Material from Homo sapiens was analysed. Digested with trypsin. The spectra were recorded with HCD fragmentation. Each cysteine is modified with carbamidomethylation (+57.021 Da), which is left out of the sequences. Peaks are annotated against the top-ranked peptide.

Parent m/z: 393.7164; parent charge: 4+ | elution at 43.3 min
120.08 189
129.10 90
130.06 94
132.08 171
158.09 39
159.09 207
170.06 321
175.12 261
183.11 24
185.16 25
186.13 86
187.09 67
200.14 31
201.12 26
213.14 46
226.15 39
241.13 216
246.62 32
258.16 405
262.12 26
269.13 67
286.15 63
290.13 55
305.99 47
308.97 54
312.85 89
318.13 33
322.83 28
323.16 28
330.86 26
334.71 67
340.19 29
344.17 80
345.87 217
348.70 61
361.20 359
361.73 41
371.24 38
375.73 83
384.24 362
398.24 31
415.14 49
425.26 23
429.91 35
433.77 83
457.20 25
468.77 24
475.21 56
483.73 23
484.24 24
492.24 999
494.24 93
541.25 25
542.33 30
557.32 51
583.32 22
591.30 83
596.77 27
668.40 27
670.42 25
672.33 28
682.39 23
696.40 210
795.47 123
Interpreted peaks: 175.12: y1 +R | 361.20: y2 +W | 492.24: y3 +M | 246.62: y3++ | 591.30: y4 +V | 286.15: b2 +WV | 158.09: y1-NH3 | 344.17: y2-NH3 | 475.21: y3-NH3 | 258.16: a2 | 226.15: internal PK | 290.13: internal MW-CO | 318.13: internal MW | 583.32: internal PKDKN | 696.40: internal PKDKNL | 159.09: immonium W
Assignment: WVPKDKNLVMWR
Assignment confidence: fairly high, 90%
Could also be: nothing close
Mods: none
Elemental formula: C74H114N20O16S
Share of listed intensity explained: 46%
Measured neutral mass: 1570.836 Da